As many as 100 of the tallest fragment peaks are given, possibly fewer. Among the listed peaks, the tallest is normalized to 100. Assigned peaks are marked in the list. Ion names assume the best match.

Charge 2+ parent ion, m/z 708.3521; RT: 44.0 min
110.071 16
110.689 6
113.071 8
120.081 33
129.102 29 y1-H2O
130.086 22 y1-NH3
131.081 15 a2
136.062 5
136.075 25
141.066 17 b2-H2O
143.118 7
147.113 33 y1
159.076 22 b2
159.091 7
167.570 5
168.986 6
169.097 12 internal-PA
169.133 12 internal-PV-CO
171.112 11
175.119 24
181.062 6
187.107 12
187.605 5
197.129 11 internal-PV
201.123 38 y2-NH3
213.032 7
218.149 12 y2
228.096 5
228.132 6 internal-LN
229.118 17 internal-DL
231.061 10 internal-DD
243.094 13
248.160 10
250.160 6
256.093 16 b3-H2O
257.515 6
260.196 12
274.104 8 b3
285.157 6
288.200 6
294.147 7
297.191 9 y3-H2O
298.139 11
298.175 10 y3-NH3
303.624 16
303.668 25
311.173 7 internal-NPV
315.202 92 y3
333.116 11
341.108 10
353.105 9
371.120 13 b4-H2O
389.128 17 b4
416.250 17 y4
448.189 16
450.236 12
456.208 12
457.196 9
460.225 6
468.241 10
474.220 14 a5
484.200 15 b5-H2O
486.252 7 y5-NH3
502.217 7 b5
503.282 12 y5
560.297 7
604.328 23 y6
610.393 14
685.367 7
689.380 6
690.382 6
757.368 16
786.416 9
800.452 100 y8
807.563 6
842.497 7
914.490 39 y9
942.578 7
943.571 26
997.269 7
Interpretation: GTDDLNPVTSTPAK
ID confidence: 0.99
Theoretical neutral mass: 1414.6940 Da | Precursor error: -3.1 ppm | Share of listed intensity explained: 56% | Taxon: Homo sapiens | Neutral mass: 1414.690 Da | Order not shown by the fragments: G1-T2, P7-V8

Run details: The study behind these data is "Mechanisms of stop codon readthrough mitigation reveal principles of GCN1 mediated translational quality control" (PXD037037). Species listed for the study: Caenorhabditis elegans and Homo sapiens. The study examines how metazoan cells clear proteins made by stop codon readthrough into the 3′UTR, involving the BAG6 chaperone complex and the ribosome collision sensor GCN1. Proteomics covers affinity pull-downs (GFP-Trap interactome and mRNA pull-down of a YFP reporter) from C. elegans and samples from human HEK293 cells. Digestion enzyme: trypsin. The spectra come from Q Exactive HF, and fragmentation was by HCD.